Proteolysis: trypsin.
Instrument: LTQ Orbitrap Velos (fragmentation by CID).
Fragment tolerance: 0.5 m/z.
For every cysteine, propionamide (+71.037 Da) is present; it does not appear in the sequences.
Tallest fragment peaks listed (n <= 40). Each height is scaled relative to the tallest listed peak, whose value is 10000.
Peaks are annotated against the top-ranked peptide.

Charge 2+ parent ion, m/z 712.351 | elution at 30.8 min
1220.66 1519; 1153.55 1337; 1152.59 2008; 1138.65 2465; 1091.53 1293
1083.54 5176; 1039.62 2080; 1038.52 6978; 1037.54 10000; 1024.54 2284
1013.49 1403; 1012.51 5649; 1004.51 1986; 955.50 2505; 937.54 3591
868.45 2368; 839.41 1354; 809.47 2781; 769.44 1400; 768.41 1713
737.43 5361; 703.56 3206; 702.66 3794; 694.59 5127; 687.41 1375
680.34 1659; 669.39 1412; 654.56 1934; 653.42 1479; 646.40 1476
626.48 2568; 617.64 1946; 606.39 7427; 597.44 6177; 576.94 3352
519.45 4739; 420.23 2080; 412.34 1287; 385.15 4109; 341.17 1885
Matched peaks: 420.23 is y4 | 680.34 is y6 +M(ox)I | 737.43 is y7 +G | 868.45 is y8 +M | 955.50 is y9 +S | 1012.51 is y10 +G | 1083.54 is y11 +A | 606.39 is y12++ +Q | 341.17 is b3 +VIQ | 412.34 is b4 +A | 687.41 is b7 +GSM | 1004.51 is b10 +GM(ox)I | 1091.53 is b11 +S | 1220.66 is b12 +E | 669.39 is b7-H2O | 1013.49 is y10 M+1
Match: VIQAGSMGM(ox)ISEGK
Conf.: secure, 99%
Modifications: oxidation on M9 | Intensity explained: 36% | Bond coverage: 10 of 13 | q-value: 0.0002 | Measured neutral mass: 1422.687 Da